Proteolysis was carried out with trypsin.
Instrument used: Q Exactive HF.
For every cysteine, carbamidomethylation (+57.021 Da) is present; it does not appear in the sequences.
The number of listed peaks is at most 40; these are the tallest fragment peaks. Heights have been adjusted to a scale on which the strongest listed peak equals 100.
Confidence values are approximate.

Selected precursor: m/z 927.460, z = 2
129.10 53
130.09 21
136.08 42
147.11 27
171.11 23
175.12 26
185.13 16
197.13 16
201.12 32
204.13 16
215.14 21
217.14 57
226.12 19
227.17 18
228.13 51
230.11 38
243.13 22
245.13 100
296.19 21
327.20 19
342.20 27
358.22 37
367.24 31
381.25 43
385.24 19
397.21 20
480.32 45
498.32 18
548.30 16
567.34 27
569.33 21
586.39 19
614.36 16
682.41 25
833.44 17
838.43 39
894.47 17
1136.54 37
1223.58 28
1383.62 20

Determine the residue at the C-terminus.
Lysine, written K.

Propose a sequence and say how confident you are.
MLILCSPSNPTGSVYSK
Confidence: very high, 99%

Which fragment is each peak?
| m/z | ion |
|---|---|
| 245.13 | b2 |
| 217.14 | a2 |
| 129.10 | y1-H2O |
| 136.08 | Y immonium |
| 838.43 | y8 |
| 358.22 | b3 |
| 1136.54 | y11 |
| 1223.58 | y12 |
| 147.11 | y1 |
| 130.09 | y1-NH3 |
| 1383.62 | y13 |
| 397.21 | y3 |

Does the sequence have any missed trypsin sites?
Missed sites: 0.

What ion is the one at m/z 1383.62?
m/z 1383.62 = y13; the last 13 residues (CSPSNPTGSVYSK), charge 1+.

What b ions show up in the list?
b2 and b3.

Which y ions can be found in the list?
y1, y3, y8, y11, y12 and y13.